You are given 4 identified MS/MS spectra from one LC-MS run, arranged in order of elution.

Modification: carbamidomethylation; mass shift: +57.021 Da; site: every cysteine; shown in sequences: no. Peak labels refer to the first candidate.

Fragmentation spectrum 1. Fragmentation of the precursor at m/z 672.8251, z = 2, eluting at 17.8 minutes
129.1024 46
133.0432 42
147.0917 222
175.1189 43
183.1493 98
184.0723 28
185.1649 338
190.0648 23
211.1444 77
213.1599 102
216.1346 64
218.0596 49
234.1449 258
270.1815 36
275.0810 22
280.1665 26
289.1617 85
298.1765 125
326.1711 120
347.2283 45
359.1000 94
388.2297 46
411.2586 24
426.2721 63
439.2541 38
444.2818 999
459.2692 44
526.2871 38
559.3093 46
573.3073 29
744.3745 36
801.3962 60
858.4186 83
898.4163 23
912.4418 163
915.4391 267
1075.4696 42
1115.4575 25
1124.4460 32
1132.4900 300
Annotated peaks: 175.12: y1 +R, 289.16: y2 +N, 388.23: y3 +V, 459.27: y4 +A, 573.31: y5 +N, 744.37: y7 +GN, 801.40: y8 +G, 858.42: y9 +G, 915.44: y10 +G, 1075.47: y11 +C, 1132.49: y12 +G, 213.16: b2 +VI, 270.18: b3 +G, 898.42: y10-NH3, 1115.46: y12-NH3, 185.16: a2, 275.08: int. GCG, 133.04: imm(C(cam))
Proposed sequence: VIGCGGGGNNAVNR (near certain, 99%)
Modifications: only the fixed ones
Molecular formula: C52H89N21O19S
Neutral mass: 1343.636 Da

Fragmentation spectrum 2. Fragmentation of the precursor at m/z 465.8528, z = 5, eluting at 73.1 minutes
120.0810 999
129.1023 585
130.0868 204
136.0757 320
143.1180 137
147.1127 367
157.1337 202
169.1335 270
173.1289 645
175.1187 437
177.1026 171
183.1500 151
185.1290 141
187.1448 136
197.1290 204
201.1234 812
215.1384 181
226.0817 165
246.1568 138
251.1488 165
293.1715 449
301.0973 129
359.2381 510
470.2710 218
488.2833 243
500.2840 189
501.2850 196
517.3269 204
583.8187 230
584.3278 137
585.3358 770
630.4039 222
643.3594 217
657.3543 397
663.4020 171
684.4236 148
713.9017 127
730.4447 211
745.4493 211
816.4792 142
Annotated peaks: 175.12: y1 +R, 246.16: y2 +A, 359.24: y3 +L, 488.28: y4 +E, 585.34: y5 +P, 293.17: y5^2, 129.10: b2^2 +KK, 583.82: b11^2, 657.35: b12^2 +F, 713.90: b13^2 +L, 470.27: y4-H2O, 157.13: int. AI-CO, 185.13: int. AI, 251.15: int. IH, 120.08: imm(F), 136.08: imm(Y)
Proposed sequence: KKVDAIHPGYGFLAENPELAR (very likely, 90%)
Modifications: none
Molecular formula: C106H165N29O30
Neutral mass: 2324.228 Da

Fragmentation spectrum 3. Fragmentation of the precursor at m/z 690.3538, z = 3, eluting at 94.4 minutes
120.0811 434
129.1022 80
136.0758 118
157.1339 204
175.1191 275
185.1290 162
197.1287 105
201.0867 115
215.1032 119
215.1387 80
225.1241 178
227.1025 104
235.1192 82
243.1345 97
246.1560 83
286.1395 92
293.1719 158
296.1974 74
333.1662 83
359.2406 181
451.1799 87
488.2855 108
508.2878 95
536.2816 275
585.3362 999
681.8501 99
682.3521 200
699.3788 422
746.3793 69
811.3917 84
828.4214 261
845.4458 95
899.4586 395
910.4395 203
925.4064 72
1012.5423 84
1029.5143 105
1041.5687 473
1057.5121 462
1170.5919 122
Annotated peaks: 175.12: y1 +R, 246.16: y2 +A, 359.24: y3 +L, 488.29: y4 +E, 585.34: y5 +P, 293.17: y5^2, 699.38: y6 +N, 828.42: y7 +E, 899.46: y8 +A, 1012.54: y9 +L, 215.10: b2 +VD, 286.14: b3 +A, 536.28: b5 +IH, 910.44: b9, 1057.51: b10 +F, 1170.59: b11 +L, 682.35: y6-NH3, 811.39: y7-NH3, 508.29: a5, 1029.51: a10, 157.13: int. AI-CO, 185.13: int. AI, 201.09: int. AE, 215.14: int. EL-CO, 225.12: int. EL-H2O, 227.10: int. PE, 235.12: int. HP, 243.13: int. EL, 120.08: imm(F), 136.08: imm(Y)
Proposed sequence: VDAIHPGYGFLAENPELAR (near certain, 99%)
Modifications: none
Molecular formula: C94H141N25O28
Neutral mass: 2068.040 Da

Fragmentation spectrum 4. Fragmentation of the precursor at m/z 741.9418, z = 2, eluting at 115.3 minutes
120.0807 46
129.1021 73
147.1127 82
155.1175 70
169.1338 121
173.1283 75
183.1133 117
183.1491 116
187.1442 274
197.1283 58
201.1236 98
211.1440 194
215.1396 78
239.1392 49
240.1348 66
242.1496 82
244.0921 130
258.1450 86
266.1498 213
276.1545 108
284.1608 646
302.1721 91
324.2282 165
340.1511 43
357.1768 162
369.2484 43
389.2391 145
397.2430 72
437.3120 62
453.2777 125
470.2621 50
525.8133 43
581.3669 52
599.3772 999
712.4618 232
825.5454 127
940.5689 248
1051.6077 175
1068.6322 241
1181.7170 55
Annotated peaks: 147.11: y1 +K, 276.15: y2 +E, 389.24: y3 +L, 599.38: y5 +PL, 712.46: y6 +L, 825.55: y7 +I, 940.57: y8 +D, 1068.63: y9 +Q, 1181.72: y10 +I, 201.12: b2 +IS, 302.17: b3 +T, 129.10: y1-H2O, 258.15: y2-H2O, 581.37: y5-H2O, 1051.61: y9-NH3, 525.81: y9-H2O^2, 183.11: b2-H2O, 284.16: b3-H2O, 397.24: b4-H2O, 173.13: a2, 183.15: int. LP-CO, 187.14: int. TI-CO, 197.13: int. TI-H2O, 211.14: int. LP, 215.14: int. TI, 242.15: int. IQ, 244.09: int. QD, 324.23: int. ILP, 357.18: int. IQD, 437.31: int. ILPL, 470.26: int. IQDI
Proposed sequence: ISTIQDILPLLEK (near certain, 99%)
Modifications: none
Molecular formula: C68H119N15O21
Neutral mass: 1481.869 Da

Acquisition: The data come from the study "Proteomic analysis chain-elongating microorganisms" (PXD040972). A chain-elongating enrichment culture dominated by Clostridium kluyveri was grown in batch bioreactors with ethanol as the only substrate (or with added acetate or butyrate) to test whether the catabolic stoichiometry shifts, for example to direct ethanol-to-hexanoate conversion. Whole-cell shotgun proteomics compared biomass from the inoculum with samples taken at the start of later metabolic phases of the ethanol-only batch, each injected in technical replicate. Sample conditions: organism: Clostridium kluyveri-dominated enrichment culture; material: cell pellet; medium: mineral medium. The proteins were cleaved with trypsin. Instrument and fragmentation method: Q Exactive, HCD.